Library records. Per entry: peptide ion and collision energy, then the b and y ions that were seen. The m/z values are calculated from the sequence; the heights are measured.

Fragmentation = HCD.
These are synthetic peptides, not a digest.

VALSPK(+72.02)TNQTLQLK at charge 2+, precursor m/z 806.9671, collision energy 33
147.113	18	y1
171.113	38	b2
260.197	13	y2
284.197	25	b3
371.229	18	b4
388.255	12	y3
501.340	6	y4
602.387	10	y5
613.343	9	b11++
621.856	100	y10++
665.372	10	y11++
730.446	6	y6
844.489	15	y7
945.536	39	y8
1145.652	16	y9
1225.679	8	b11
1242.705	84	y10
1329.737	28	y11
1442.821	4	y12

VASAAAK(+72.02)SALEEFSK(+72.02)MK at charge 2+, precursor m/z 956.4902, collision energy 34
147.113	11	y1
171.113	26	b2
258.145	18	b3
278.153	18	y2
329.182	15	b4
400.219	19	b5
471.256	10	b6
478.269	30	y3
565.301	44	y4
712.370	35	y5
758.404	5	b8
829.441	4	b9
841.412	30	y6
970.455	40	y7
1083.539	35	y8
1154.576	41	y9
1241.608	100	y10
1441.724	36	y11
1512.761	32	y12
1583.799	14	y13
1741.868	5	y15

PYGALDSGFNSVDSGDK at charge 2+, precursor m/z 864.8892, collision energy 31
147.113	39	y1
261.123	42	b2
262.140	24	y2
318.145	51	b3
389.182	100	b4
406.193	25	y4
502.266	14	b5
521.220	45	y5
614.260	1	y12++
617.293	27	b6
620.289	8	y6
707.321	14	y7
761.346	5	b8
816.363	6	y16++
821.364	11	y8
968.432	15	y9
1022.458	2	b10
1025.453	15	y10
1112.485	35	y11
1227.512	37	y12
1323.585	1	b13
1340.596	21	y13
1411.634	14	y14
1467.639	1	b15
1468.655	40	y15
1631.718	8	y16